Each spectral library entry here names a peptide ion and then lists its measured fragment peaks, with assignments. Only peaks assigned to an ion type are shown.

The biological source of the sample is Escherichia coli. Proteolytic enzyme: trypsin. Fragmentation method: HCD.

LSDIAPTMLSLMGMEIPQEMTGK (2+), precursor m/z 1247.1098
201.123  0.060 (b2) / 298.140  0.051 (b3-H2O) / 305.182  0.057 (y3) / 316.151  0.199 (b3) / 387.188  0.189 (int SDIA)
436.222  0.070 (y4) / 443.232  0.073 (int PTML) / 500.272  0.082 (b5) / 530.265  0.045 (int PTMLS) / 565.268  0.061 (y5)
790.378  1.000 (y7) / 829.413  0.086 (b8) / 903.461  0.138 (y8) / 942.492  0.063 (b9) / 1032.505  0.092 (y9)
1163.544  0.078 (y10) / 1220.568  0.309 (y11) / 1351.608  0.201 (y12) / 1464.692  0.099 (y13) / 1551.724  0.206 (y14)
1664.816  0.082 (y15) / 1993.961  0.205 (y18)
Estimated probability: 0.98

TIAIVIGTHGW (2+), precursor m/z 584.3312
157.134  0.148 (int IA-CO) / 159.092  0.088 (imm W) / 171.114  0.060 (int IG) / 185.129  0.096 (int IA) / 187.144  1.000 (a2)
195.089  0.057 (int HG) / 215.139  0.406 (b2) / 286.176  0.349 (b3) / 296.135  0.056 (int GTH) / 353.156  0.056 (int GTHG)
399.179  0.188 (y3) / 557.245  0.218 (y5) / 670.333  0.321 (y6) / 769.401  0.334 (y7) / 882.484  0.118 (y8)
953.520  0.385 (y9)
Estimated probability: 0.99

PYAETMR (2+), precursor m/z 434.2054
158.092  0.042 (y1-NH3) / 175.119  0.172 (y1) / 207.113  0.026 (int YA-CO) / 233.128  0.575 (a2) / 235.108  0.046 (int YA)
261.123  0.138 (b2) / 289.131  0.042 (y2-NH3) / 302.135  0.027 (int AET) / 306.159  0.028 (y2) / 332.159  0.036 (b3)
390.180  0.041 (y3-NH3) / 407.205  0.118 (y3) / 518.238  0.018 (y4-H2O) / 519.226  0.019 (y4-NH3) / 536.249  0.163 (y4)
589.275  0.027 (y5-H2O) / 590.263  0.020 (y5-NH3) / 607.287  0.998 (y5) / 752.337  0.017 (y6-H2O) / 753.329  0.063 (y6-NH3)
770.350  1.000 (y6)
Estimated probability: 0.99

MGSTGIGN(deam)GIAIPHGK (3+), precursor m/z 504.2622
157.134  0.047 (int IA-CO) / 161.075  0.047 (a2) / 173.056  0.033 (int GN(deam)) / 185.129  0.040 (int IA) / 189.069  0.132 (b2)
204.134  0.073 (y2) / 207.125  0.035 (int PH-CO) / 228.098  0.082 (int GST-H2O) / 235.119  0.142 (int PH) / 246.109  0.033 (int GST)
276.100  0.044 (b3) / 292.140  0.040 (int PHG) / 303.130  0.053 (int GSTG) / 341.194  0.127 (y3) / 343.161  0.038 (int GIGN(deam))
388.219  0.040 (y8-NH3++) / 416.160  0.045 (b5-H2O) / 420.236  0.254 (y4-H2O) / 434.171  0.049 (b5) / 438.246  1.000 (y4)
454.248  0.032 (y9++) / 482.765  0.045 (y10++) / 551.332  0.130 (y5) / 622.367  0.502 (y6) / 735.454  0.071 (y7)
758.316  0.068 (b9-H2O) / 776.331  0.050 (b9) / 792.471  0.092 (y8) / 907.493  0.074 (y9) / 964.518  0.269 (y10)
Estimated probability: 0.99